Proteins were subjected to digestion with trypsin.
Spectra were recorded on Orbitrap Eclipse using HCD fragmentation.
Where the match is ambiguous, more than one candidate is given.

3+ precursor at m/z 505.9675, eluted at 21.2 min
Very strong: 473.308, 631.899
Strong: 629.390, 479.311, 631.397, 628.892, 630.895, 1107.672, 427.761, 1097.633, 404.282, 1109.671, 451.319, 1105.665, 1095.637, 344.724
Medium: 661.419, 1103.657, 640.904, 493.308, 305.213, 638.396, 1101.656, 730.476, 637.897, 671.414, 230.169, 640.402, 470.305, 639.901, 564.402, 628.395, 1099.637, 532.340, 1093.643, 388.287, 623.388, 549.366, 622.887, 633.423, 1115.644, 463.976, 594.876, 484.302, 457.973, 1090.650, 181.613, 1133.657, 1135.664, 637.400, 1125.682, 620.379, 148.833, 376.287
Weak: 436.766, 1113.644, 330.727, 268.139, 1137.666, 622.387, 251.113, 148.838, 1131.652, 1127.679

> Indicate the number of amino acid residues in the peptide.
7 residues in total.

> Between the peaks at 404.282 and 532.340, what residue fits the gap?
Taking the difference yields 128.058, in agreement with glutamine (Q), residue mass 128.059.

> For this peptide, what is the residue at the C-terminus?
Lysine (K)

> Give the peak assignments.
305.213 -> whole tag, 344.724 -> b3^2+, 376.287 -> a1, 404.282 -> b1, 427.761 -> b5-H3PO4^2+, 451.319 -> y1, 473.308 -> parent-H3PO4^3+, 484.302 -> b6-H3PO4^2+, 532.340 -> b2, 564.402 -> y2, 633.423 -> y3-H3PO4, 671.414 -> b3-NH3, 730.476 -> y4-H3PO4

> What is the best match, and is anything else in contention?
[TMTpro]-VQRPS[Phospho]LK[TMTpro]
Estimated probability: 99%
Other possibilities: none close

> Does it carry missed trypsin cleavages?
Zero.

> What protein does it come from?
Protein AHNAK2 (AHNAK2, Q8IVF2), residues 761 to 767; the same sequence is also encoded elsewhere (other genes: 1).

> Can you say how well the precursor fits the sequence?
Theoretical m/z = 505.9683, thus error = -1.6 ppm.

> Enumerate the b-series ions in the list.
b1, b2 and b3.